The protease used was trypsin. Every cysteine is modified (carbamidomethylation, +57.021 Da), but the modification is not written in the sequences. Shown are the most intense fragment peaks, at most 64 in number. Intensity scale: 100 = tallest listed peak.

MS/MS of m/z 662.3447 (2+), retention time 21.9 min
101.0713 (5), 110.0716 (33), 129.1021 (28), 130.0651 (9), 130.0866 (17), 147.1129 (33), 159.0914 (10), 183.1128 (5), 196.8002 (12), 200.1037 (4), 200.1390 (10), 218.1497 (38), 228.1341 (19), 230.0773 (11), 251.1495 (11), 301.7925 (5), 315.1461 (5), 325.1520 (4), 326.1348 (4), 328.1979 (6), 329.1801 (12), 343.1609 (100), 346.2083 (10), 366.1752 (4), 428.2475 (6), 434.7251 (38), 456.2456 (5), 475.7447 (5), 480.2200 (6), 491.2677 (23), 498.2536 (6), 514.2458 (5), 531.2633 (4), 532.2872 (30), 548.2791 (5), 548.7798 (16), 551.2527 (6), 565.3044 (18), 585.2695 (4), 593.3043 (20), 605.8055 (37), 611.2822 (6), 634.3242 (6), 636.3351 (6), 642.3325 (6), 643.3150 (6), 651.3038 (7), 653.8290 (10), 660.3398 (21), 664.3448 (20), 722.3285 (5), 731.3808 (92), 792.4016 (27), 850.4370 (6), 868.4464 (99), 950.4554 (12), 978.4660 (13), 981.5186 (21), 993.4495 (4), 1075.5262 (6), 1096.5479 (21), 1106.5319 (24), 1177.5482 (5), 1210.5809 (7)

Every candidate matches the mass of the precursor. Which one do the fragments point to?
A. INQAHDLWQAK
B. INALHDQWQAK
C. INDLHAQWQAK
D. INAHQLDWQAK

C fits best.

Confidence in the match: 99%
Peak labels: 101.0713 = Q immonium, 110.0716 = H immonium, 129.1021 = y1-H2O, 130.0866 = y1-NH3, 147.1129 = y1, 159.0914 = W immonium, 200.1037 = int. AQ, 200.1390 = a2, 218.1497 = y2, 228.1341 = b2, 230.0773 = int. ND, 251.1495 = int. LH, 315.1461 = int. QW, 325.1520 = b3-H2O, 326.1348 = b3-NH3, 328.1979 = y3-H2O, 329.1801 = y3-NH3, 343.1609 = b3, 346.2083 = y3, 366.1752 = int. DLH, 428.2475 = a4, 434.7251 = y7²⁺, 456.2456 = b4, 480.2200 = int. NDLH, 491.2677 = y8²⁺, 532.2872 = y4, 548.7798 = y9²⁺, 565.3044 = a5, 593.3043 = b5, 605.8055 = y10²⁺, 643.3150 = y5-NH3, 653.8290 = precursor-NH3²⁺, 660.3398 = y5, 664.3448 = b6, 731.3808 = y6, 792.4016 = b7, 868.4464 = y7, 978.4660 = b8, 981.5186 = y8, 1096.5479 = y9, 1106.5319 = b9, 1210.5809 = y10